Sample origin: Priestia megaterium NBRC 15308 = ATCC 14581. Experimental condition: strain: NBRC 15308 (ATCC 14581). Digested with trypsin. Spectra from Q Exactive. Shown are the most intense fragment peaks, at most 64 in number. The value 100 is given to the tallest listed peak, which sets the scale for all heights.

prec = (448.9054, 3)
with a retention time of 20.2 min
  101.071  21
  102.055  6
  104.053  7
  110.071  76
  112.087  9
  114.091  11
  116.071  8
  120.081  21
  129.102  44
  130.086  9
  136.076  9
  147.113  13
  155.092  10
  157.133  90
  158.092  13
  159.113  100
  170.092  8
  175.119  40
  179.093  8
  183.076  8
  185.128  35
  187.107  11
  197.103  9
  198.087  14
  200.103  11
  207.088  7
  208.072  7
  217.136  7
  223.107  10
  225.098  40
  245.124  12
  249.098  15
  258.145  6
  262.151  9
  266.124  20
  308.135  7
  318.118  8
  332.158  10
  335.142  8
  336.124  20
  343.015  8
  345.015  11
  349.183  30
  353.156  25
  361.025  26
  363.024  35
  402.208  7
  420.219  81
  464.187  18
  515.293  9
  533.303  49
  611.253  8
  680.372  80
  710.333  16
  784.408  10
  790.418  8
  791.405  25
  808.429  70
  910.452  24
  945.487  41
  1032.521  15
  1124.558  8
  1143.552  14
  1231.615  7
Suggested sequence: LAQSHQFLASSR (99%)
PTMs: none; Elemental formula: C58H93N19O18; Calculated mass: 1343.6946 Da; Mass error: -0.2 ppm; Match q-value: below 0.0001; From protein: Peptide chain release factor 3 (prfC, A0A0B6A5U2); Position in protein: 340-351; Protein's organism: Priestia megaterium
Assignments: 101.071 = Imm-Q, 110.071 = Imm-H, 112.087 = Imm-R-NH3, 120.081 = Imm-F, 157.133 = a2, 158.092 = y1-NH3, 175.119 = y1, 185.128 = b2, 197.103 = int(SH-CO), 200.103 = int(AQ), 207.088 = int(SH-H2O), 225.098 = int(SH), 245.124 = y2-NH3, 262.151 = y2, 266.124 = int(HQ), 332.158 = y3-NH3, 349.183 = y3, 353.156 = int(QSH), 402.208 = y4-H2O, 420.219 = y4, 515.293 = y5-H2O, 533.303 = y5, 680.372 = y6, 790.418 = y7-H2O, 791.405 = y7-NH3, 808.429 = y7, 945.487 = y8, 1032.521 = y9, 1143.552 = y10-NH3, 1231.615 = y11